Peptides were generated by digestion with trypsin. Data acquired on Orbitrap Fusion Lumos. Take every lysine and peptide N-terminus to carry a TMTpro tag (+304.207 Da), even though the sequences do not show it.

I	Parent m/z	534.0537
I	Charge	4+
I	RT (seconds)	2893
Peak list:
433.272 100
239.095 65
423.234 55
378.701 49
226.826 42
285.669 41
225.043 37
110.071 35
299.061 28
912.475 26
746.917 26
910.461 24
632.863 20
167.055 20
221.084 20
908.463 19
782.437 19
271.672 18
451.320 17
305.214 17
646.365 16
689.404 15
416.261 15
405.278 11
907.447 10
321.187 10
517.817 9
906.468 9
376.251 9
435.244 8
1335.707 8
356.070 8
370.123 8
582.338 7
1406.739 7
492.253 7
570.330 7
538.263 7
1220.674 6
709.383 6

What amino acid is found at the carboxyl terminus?
Arginine, R.

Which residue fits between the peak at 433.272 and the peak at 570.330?
The distance between the peaks is 137.058, which fits the residue mass of histidine (H), 137.059.

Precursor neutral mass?
Neutral mass = 4 × (m/z − 1.00728) = 2132.186 Da.

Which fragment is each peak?
y3 at 416.26; y6^2 at 517.82; y7^2 at 582.34; y8^2 at 632.86; y9^2 at 689.40; y10^2 at 746.92; y11^2 at 782.44; b1 at 433.27; b2 at 570.33; b2^2 at 285.67; b3^2 at 321.19; b4^2 at 378.70; b5^2 at 435.24; a1 at 405.28; H immonium at 110.07; tag ion at 305.21

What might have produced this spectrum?
QHADLTEAKDQLR - 0.99

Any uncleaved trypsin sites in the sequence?
Yes, 1: after K9.

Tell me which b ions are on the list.
b1, b2, b3, b4 and b5.

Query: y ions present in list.
y3, y6, y7, y8, y9, y10 and y11.

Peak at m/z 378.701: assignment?
What appears at m/z 378.701 is b4^2, namely the first 4 residues (QHAD), charge 2+.